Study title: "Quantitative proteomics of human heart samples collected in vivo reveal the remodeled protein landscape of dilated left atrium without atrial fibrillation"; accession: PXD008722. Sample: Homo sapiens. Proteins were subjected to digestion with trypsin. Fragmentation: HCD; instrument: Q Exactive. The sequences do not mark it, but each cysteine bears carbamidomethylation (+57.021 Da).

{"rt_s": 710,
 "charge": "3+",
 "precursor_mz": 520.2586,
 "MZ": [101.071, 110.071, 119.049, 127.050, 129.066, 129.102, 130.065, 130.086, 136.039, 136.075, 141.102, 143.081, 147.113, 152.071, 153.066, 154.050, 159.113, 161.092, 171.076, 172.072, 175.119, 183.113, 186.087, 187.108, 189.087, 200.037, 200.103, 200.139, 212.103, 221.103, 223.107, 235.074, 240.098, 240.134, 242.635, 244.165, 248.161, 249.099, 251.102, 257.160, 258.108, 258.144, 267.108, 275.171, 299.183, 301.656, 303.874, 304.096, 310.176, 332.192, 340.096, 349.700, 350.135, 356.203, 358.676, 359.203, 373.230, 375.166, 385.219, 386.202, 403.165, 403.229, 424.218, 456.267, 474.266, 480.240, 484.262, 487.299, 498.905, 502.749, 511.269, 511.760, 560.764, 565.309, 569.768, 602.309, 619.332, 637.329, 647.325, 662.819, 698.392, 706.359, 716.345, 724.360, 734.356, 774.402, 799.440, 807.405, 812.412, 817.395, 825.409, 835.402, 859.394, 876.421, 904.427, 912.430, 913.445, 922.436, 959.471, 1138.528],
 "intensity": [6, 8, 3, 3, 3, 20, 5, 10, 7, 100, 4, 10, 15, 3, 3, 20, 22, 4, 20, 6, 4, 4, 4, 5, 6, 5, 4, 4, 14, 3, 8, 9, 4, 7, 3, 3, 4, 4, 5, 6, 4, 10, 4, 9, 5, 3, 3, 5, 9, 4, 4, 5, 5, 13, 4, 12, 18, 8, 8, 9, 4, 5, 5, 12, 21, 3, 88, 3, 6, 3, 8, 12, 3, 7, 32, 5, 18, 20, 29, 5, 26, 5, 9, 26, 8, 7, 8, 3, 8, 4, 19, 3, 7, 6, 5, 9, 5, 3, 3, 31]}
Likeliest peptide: RAAGQYSTSYAQQK
Probability correct: 99%
Close rivals: n/a
Modified residues: none
Chemical formula: C66H103N21O23
Theoretical neutral mass: 1557.7536 Da
Intensity explained: 62%
Cleavages seen: 11 of 13
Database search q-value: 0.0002
Residues the ladder does not order: R1-A3
Peak identities: y1 147.113; y2 275.171; y3 403.229; y4 474.266; y5 637.329; y6 724.360; y7 825.409; b3 299.183; b4 356.203; b5 484.262; b5^2 242.635; b6 647.325; b7 734.356; b8 835.402; b9 922.436; y1-H2O 129.102; y1-NH3 130.086; y2-H2O 257.160; y2-NH3 258.144; y3-H2O 385.219; y3-NH3 386.202; y7-H2O 807.405; b7-H2O 716.345; b7-H2O^2 358.676; b8-H2O 817.395; b9-H2O 904.427; b11-H2O 1138.528; b11-H2O^2 569.768; a5 456.267; a6 619.332; a7 706.359; internal AG 129.066; internal AA 143.081; internal ST-CO 161.092; internal ST-H2O 171.076; internal GQ 186.087; internal ST 189.087; internal AQ 200.103; internal YS-CO 223.107; internal YS 251.102; imm. Q 101.071; imm. Y 136.075